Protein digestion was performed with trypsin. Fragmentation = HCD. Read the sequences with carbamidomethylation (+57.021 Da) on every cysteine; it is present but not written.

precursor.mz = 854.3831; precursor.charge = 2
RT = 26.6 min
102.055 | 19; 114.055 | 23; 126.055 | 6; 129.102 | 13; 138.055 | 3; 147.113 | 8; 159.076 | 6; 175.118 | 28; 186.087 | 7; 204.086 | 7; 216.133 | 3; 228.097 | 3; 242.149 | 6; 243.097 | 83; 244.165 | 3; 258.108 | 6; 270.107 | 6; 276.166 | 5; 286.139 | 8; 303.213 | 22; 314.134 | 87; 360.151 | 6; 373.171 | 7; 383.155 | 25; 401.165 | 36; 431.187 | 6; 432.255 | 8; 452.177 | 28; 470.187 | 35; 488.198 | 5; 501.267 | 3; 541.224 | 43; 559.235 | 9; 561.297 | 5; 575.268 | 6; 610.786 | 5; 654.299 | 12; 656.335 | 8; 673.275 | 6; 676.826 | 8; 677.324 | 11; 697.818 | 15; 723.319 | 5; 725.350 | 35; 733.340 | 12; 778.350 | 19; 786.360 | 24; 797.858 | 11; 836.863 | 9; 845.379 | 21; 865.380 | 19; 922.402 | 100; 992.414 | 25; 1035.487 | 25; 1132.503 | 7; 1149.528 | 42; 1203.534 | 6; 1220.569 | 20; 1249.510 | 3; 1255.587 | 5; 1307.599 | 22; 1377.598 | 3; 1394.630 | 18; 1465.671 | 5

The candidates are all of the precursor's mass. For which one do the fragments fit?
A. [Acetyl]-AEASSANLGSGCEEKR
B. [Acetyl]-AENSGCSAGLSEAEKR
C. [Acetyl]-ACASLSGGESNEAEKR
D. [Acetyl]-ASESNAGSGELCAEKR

[Acetyl]-AEASSANLGSGCEEKR (A). The number of matched b and y ions is 27 for A, 8 for B, 5 for C and 5 for D.

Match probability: 99%
Peak annotations:
922.402  y8
314.134  b3
243.097  b2
541.224  b6-18
1149.528  y10
401.165  b4
470.187  b5-18
175.118  y1
383.155  b4-18
1035.487  y9
786.360  b8
114.055  b1
1307.599  y12
303.213  y2
845.379  parent-18(2+)
1220.569  y11
778.350  y6
102.055  imm. E
865.380  y7
1394.630  y13
697.818  y13(2+)
733.340  y14(2+)
654.299  y12(2+)
797.858  y15(2+)
559.235  b6
432.255  y3
286.139  a3
373.171  a4
186.087  int. AN
1132.503  y10-17
575.268  y10(2+)
360.151  int. SSAN
1203.534  y11-17
673.275  b7
159.076  int. AS
561.297  y4
488.198  b5
610.786  y11(2+)
1465.671  y14
1377.598  y13-17